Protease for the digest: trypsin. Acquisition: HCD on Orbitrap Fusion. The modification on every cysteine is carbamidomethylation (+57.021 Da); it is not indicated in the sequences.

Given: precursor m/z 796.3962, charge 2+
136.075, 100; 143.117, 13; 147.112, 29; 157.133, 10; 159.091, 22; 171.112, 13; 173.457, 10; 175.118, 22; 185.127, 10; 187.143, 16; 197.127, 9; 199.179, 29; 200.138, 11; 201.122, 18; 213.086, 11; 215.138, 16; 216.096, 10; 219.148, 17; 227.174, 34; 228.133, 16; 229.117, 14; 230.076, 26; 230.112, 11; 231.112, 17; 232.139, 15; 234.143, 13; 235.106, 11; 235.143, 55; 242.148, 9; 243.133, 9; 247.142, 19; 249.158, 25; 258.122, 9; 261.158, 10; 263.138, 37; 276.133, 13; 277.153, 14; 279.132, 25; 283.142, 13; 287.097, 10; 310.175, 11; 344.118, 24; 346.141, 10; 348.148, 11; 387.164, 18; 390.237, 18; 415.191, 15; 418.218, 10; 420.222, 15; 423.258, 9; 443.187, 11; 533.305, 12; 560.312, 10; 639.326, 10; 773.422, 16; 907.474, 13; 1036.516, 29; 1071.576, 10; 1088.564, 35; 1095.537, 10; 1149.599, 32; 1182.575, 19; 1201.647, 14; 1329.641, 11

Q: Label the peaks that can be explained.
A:
175.118 → y1+ +R
232.139 → y2+ +G
418.218 → y3+ +W
907.474 → y7+
1036.516 → y8+ +E
1149.599 → y9+ +I
230.076 → b2+ +ND
287.097 → b3+ +G
344.118 → b4+ +G
443.187 → b5+ +V
415.191 → a5+
159.091 → Imm-W

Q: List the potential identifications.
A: NDGGVIEQTFLWGR
Estimated confidence: high, 99%

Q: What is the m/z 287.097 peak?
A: The ion at m/z 287.097 is b3+, corresponding to the first 3 residues (NDG), charge 1+.